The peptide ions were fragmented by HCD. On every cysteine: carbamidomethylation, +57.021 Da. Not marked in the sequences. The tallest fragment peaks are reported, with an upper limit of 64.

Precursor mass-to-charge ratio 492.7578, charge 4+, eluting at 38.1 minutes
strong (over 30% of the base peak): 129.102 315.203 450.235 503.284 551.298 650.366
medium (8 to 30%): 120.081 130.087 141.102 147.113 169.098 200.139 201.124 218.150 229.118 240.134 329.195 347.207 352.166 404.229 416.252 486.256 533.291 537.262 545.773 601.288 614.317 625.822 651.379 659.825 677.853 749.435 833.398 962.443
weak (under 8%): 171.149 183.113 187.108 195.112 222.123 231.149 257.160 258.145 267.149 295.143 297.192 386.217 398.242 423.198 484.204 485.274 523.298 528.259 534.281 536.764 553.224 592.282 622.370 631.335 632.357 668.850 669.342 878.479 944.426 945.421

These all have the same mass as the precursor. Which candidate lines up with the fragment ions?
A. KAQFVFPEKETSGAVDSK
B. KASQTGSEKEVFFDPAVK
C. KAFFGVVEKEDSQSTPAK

Option C. Matched b and y fragment ions: 2 for A, 2 for B and 18 for C.

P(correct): 98%
Identified fragments:
m/z 120.081: imm. F
m/z 129.102: y1-18
m/z 130.087: y1-17
m/z 141.102: internal-PA-28
m/z 147.113: y1
m/z 169.098: internal-PA
m/z 183.113: b2-17
m/z 200.139: b2
m/z 201.124: y2-17
m/z 218.150: y2
m/z 229.118: internal-VE
m/z 240.134: internal-EK-18
m/z 258.145: internal-EK
m/z 267.149: b5-18(2+)
m/z 295.143: internal-FF
m/z 297.192: y3-18
m/z 315.203: y3
m/z 329.195: b3-18
m/z 347.207: b3
m/z 352.166: internal-FFG
m/z 398.242: y4-18
m/z 416.252: y4
m/z 485.274: y5-18
m/z 486.256: y5-17
m/z 503.284: y5
m/z 533.291: b5-18
m/z 536.764: y10-18(2+)
m/z 537.262: y10-17(2+)
m/z 545.773: y10(2+)
m/z 551.298: b5
m/z 601.288: y11-18(2+)
m/z 614.317: y6-17
m/z 622.370: a6
m/z 625.822: b11(2+)
m/z 631.335: y6
m/z 632.357: b6-18
m/z 650.366: b6
m/z 659.825: y12(2+)
m/z 669.342: b12(2+)
m/z 749.435: b7
m/z 833.398: y8
m/z 878.479: b8
m/z 944.426: y9-18
m/z 945.421: y9-17
m/z 962.443: y9